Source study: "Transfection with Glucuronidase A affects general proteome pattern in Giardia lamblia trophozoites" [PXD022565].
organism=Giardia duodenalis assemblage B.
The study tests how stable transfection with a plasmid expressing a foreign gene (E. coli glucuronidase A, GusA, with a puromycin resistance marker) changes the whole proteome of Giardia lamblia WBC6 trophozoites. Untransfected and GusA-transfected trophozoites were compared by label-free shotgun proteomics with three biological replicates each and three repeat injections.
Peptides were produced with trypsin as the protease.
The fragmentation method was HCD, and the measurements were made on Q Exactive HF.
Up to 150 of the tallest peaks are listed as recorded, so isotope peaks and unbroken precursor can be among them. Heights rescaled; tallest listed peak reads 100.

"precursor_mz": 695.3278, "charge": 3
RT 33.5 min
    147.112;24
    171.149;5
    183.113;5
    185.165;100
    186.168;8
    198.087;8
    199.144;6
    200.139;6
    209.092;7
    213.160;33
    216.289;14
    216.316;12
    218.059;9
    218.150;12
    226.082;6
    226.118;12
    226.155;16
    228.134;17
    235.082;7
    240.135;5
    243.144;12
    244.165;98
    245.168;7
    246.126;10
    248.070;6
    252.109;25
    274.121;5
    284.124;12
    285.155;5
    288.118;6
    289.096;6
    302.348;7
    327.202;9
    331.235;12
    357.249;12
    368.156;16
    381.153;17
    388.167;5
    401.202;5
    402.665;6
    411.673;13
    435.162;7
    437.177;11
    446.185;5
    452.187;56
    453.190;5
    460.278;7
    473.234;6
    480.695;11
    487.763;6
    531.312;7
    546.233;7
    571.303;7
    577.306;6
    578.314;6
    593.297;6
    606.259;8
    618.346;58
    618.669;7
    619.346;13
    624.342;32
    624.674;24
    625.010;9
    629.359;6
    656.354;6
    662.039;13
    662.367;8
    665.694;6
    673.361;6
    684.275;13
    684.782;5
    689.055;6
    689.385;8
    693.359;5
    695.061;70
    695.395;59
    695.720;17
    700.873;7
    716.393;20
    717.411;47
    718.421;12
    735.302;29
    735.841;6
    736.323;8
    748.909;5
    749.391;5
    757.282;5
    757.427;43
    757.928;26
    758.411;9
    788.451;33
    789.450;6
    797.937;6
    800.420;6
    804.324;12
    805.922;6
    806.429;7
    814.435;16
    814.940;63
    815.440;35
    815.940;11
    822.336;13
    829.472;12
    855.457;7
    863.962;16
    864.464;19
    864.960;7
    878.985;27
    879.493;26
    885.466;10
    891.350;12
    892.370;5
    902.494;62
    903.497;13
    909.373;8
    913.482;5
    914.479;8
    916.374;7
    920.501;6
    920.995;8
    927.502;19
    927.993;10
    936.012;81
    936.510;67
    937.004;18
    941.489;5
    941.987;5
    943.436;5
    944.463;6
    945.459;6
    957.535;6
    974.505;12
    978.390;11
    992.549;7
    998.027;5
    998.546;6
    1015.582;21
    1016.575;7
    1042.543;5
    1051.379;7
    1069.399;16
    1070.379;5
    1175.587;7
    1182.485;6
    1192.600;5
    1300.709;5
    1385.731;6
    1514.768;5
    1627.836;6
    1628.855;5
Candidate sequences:
1. NHEAPGESSC[+57.0215]LNAVSAELAK (almost certain, 99%)
Modified residues: carbamidomethylation on C10
Molecular formula: C85H138N26O33S
Theoretical neutral mass: 2082.9640 Da
Precursor error: -1.2 ppm
Explained intensity: 30%
Measured neutral mass: 2082.962 Da
Residues whose order the peaks leave open: N1-H2, P5-G6
Peak annotations:
147.112	y1
200.139	y2-H2O
218.150	y2
226.118	APG internal
235.082	b2-NH3
252.109	b2
284.124	PGE internal
285.155	NAV internal
288.118	SAE internal
331.235	y3
368.156	b7 2+
381.153	b3
388.167	C[+57.0215]LN internal
401.202	SAEL internal
402.665	b8-H2O 2+
411.673	b8 2+
435.162	b4-NH3
446.185	b9-H2O 2+
452.187	b4
453.190	b4 isotope
460.278	y4
531.312	y5
606.259	b6
618.346	y6
619.346	y6 isotope
684.275	b13 2+
684.782	b13 2+ isotope
717.411	y7
735.302	b7
788.451	y8
789.450	y8 isotope
804.324	b8-H2O
822.336	b8
885.466	y9-NH3
891.350	b9-H2O
902.494	y9
903.497	y9 isotope
909.373	b9
998.546	y10-NH3
1015.582	y10
1051.379	b10-H2O
1069.399	b10
1182.485	b11
Further peaks fit a co-eluting peptide: VINKDGRPFVQLSGTNLPK/3 at m/z 695.06, with b2 213.160, y2 244.165, b3 327.202, y3 357.249, y6 629.359, y7 716.393, y8 829.472, y9 957.535